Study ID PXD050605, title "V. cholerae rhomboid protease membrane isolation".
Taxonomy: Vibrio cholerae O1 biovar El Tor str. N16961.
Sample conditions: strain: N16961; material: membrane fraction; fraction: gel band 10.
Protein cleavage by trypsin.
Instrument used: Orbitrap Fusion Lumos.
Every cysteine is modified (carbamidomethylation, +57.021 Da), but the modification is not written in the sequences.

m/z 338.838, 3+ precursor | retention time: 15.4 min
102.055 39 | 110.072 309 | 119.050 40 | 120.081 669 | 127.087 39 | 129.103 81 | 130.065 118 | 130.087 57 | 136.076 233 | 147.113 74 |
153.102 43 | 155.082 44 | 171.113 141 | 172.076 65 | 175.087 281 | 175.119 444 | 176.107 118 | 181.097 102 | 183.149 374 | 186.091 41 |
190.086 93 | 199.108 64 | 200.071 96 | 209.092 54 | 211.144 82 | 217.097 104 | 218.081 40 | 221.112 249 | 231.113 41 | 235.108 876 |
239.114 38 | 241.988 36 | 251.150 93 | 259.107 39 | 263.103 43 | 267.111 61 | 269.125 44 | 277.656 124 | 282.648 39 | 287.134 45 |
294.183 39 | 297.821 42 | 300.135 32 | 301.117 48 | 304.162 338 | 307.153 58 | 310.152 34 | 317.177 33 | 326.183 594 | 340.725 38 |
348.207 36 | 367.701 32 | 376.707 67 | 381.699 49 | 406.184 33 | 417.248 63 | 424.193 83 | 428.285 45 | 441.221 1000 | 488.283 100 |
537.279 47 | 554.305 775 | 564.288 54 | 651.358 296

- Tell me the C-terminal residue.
  R (arginine).

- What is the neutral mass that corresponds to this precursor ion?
  It is 1013.492 Da, since (m/z − 1.00728) × 3 gives that value.

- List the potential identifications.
  1. DFTPLHER	secure

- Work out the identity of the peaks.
  m/z 175.12: y1
m/z 304.16: y2
m/z 441.22: y3
m/z 221.11: y3(2+)
m/z 554.31: y4
m/z 277.66: y4(2+)
m/z 651.36: y5
m/z 326.18: y5(2+)
m/z 376.71: y6(2+)
m/z 263.10: b2
m/z 287.13: y2-17
m/z 424.19: y3-17
m/z 537.28: y4-17
m/z 317.18: y5-18(2+)
m/z 367.70: y6-18(2+)
m/z 235.11: a2
m/z 171.11: int(TP-28)
m/z 181.10: int(TP-18)
m/z 183.15: int(PL-28)
m/z 199.11: int(TP)
m/z 211.14: int(PL)
m/z 239.11: int(HE-28)
m/z 251.15: int(LH)
m/z 267.11: int(HE)
m/z 102.06: imm. E
m/z 110.07: imm. H
m/z 120.08: imm. F

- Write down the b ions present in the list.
  b2.

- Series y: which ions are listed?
  y1, y2, y3, y4, y5 and y6.